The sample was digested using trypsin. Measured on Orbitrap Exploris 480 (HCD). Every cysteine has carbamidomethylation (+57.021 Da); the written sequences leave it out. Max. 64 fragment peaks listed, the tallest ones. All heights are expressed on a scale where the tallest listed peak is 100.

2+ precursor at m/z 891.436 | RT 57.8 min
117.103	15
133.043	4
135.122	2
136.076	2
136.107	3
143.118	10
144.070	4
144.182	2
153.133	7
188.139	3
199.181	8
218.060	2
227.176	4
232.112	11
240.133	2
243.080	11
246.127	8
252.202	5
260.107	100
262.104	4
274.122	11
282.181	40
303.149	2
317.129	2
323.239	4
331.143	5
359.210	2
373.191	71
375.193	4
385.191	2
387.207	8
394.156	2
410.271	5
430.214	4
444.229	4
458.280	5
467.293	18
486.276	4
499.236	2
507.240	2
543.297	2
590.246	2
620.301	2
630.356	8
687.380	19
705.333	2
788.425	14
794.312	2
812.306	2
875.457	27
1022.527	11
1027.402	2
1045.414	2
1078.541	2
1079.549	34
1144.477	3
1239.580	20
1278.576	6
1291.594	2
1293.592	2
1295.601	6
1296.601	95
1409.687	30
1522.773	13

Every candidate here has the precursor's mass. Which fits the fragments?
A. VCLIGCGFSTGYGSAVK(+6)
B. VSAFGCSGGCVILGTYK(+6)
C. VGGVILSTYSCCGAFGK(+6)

Candidate A. Compare the matched b and y ions: 19 for A, 1 for B and 1 for C.

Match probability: 0.99
Explained peaks:
  260.107 b2
  1296.601 y13
  373.191 b3
  1079.549 y11
  1409.687 y14
  875.457 y9
  1239.580 y12
  687.380 y7
  467.293 y5
  788.425 y8
  1522.773 y15
  274.122 CL internal
  1022.527 y10
  232.112 a2
  630.356 y6
  199.181 LI-28 internal
  246.127 CL-28 internal
  387.207 CLI internal
  153.133 y1
  331.143 IGC internal
  458.280 a4
  410.271 y4
  252.202 y2
  133.043 immonium C(cam)
  486.276 b4
  227.176 LI internal
  323.239 y3
  444.229 CLIG internal
  136.107 y1-17
  136.076 immonium Y
  135.122 y1-18
  218.060 GC internal
  543.297 b5